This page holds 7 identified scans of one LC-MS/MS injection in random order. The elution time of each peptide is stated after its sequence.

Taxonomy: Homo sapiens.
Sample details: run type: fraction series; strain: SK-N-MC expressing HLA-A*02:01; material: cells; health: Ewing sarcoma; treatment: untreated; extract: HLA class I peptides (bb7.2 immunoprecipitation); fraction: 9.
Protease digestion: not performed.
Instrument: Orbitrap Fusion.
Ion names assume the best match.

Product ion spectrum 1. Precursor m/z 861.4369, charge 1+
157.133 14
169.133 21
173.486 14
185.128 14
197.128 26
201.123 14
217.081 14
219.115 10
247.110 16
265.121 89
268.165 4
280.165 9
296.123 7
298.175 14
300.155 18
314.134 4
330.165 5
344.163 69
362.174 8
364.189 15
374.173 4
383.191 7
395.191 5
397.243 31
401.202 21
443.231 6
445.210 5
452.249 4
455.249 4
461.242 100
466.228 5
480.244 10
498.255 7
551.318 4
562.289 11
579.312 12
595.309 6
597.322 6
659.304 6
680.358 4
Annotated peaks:
a2	157.133
PV-CO internal	169.133
b2	185.128
PV internal	197.128
y2-CH4SO	201.123
DT internal	217.081
y2-H2O	247.110
y2	265.121
TPV-H2O internal	280.165
DTP-H2O internal	296.123
TPV internal	298.175
b3	300.155
DTP internal	314.134
LDT internal	330.165
PVM(+15.99) internal	344.163
y3	364.189
b4-H2O	383.191
y4-CH4SO	397.243
b4	401.202
y4-H2O	443.231
TPVM(+15.99) internal	445.210
y4	461.242
b5-H2O	480.244
b5	498.255
y5	562.289
b6-H2O	579.312
b6	597.322
y6-H2O	659.304
b7-CH4SO	680.358
First choice: ALDTPVM(+15.99)V [almost certain, 99%]
RT (min): 59.0

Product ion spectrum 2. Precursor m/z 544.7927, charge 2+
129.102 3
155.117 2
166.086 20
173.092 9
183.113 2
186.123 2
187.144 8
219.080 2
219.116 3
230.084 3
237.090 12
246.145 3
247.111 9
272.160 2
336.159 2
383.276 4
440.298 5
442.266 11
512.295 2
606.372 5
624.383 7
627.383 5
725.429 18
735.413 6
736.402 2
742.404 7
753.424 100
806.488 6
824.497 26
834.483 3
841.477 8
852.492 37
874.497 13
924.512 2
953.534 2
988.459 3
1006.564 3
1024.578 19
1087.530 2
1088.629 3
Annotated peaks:
y2-CH4SO	173.092
y2-H2O	219.080
y2	237.090
y3-CH4SO	272.160
y3	336.159
b3	383.276
b4	440.298
b6-H2O	606.372
b6	624.383
a7	725.429
b7-H2O	735.413
b7-NH3	736.402
b7	753.424
a8	824.497
b8-H2O	834.483
b8	852.492
First choice: RLLGPSEVM(+15.99)A [almost certain, 99%]
Likely also present: VM(+15.99)VDGKPVNL (2+), giving y2 246.145, b2 247.111, y4 442.266, y6 627.383, y7 742.404, y8 841.477
RT (min): 44.1

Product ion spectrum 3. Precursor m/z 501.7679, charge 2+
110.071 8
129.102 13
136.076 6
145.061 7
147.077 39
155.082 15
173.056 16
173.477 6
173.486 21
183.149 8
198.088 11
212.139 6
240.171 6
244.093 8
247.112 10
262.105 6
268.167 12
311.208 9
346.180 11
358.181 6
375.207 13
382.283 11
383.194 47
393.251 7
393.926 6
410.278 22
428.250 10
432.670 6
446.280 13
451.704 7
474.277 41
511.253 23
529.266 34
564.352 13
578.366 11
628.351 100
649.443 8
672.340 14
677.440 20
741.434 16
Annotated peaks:
DG-CO internal	145.061
y2	147.077
PG internal	155.082
DG internal	173.056
b2-CH4SO	212.139
y3-H2O	244.093
M(+15.99)V internal	247.112
y3	262.105
PGL internal	268.167
b3-CH4SO	311.208
M(+15.99)VV internal	346.180
b3-NH3	358.181
b3	375.207
PGLD internal	383.194
b4-CH4SO	410.278
a4	446.280
b4	474.277
y6-H2O	511.253
y6	529.266
b6-CH4SO	564.352
b6	628.351
b7-CH4SO	677.440
b7	741.434
First choice: KM(+15.99)VVPGLDGA [almost certain, 99%]
RT (min): 40.8

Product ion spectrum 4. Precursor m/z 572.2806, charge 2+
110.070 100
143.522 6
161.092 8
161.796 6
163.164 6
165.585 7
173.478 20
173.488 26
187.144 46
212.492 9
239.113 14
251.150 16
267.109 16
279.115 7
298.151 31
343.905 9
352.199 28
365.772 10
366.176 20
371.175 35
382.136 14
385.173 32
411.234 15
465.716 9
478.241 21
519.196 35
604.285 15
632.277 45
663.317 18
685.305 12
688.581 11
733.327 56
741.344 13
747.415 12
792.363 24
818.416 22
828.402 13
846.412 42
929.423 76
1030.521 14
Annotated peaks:
Imm-H	110.070
y2	161.092
a2	187.144
HE-CO internal	239.113
IH internal	251.150
HE internal	267.109
y3	298.151
b3	352.199
HDL internal	366.176
EHD internal	382.136
y4	411.234
HEHD internal	519.196
y6	663.317
b6	733.327
y7	792.363
a7	818.416
b7-H2O	828.402
b7	846.412
y8	929.423
First choice: TIHEHDLHAA [almost certain, 99%]
RT (min): 19.4

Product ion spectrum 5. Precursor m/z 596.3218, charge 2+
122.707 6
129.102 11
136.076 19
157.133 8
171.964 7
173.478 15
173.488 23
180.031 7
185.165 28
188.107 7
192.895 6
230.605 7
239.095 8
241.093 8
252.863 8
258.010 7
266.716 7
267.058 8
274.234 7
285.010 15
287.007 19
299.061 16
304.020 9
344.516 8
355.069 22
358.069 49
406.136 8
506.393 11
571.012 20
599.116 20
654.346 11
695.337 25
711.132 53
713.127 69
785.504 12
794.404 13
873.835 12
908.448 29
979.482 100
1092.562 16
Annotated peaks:
Imm-Y	136.076
a2	185.165
y5	695.337
y6	794.404
y7	908.448
y8	979.482
y9	1092.562
First choice: VLANVYRDEL [almost certain, 99%]
RT (min): 54.0

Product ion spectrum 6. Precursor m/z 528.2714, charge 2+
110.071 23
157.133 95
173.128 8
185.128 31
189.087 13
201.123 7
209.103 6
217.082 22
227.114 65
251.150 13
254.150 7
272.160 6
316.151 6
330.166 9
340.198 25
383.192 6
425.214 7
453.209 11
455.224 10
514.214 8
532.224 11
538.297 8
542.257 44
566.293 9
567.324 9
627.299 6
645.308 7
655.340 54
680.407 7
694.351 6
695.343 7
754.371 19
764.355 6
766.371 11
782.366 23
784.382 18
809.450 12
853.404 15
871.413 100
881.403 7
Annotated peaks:
Imm-H	110.071
a2	157.133
LS-CO internal	173.128
b2	185.128
SE-CO internal	189.087
LS internal	201.123
y2-H2O	209.103
SE internal	217.082
y2	227.114
LH internal	251.150
b3-H2O	254.150
b3	272.160
LSD internal	316.151
LSE internal	330.166
y3	340.198
b4-H2O	383.192
SDLH internal	453.209
y4	455.224
y5	542.257
y6	655.340
y7-H2O	766.371
y7	784.382
y8-H2O	853.404
y8	871.413
First choice: ALSELSDLHA [almost certain, 99%]
RT (min): 54.5

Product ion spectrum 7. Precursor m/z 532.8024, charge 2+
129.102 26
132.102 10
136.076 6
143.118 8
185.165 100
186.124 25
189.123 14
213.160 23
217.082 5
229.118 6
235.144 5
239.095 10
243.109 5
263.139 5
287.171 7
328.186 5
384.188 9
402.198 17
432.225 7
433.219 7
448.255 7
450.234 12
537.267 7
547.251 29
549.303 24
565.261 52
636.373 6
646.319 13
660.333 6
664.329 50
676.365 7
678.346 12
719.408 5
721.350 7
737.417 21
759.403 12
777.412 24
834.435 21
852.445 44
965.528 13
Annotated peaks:
y1	132.102
Imm-Y	136.076
a2	185.165
GK internal	186.124
y2	189.123
b2	213.160
DT internal	217.082
LD internal	229.118
YV-CO internal	235.144
YV internal	263.139
TGK internal	287.171
b3	328.186
DTGK internal	402.198
GKYV internal	448.255
TGKY internal	450.234
y6	636.373
y7-H2O	719.408
y7	737.417
b7-H2O	759.403
b7	777.412
y8-H2O	834.435
y8	852.445
y9	965.528
First choice: VLDTGKYVGL [almost certain, 99%]
RT (min): 57.2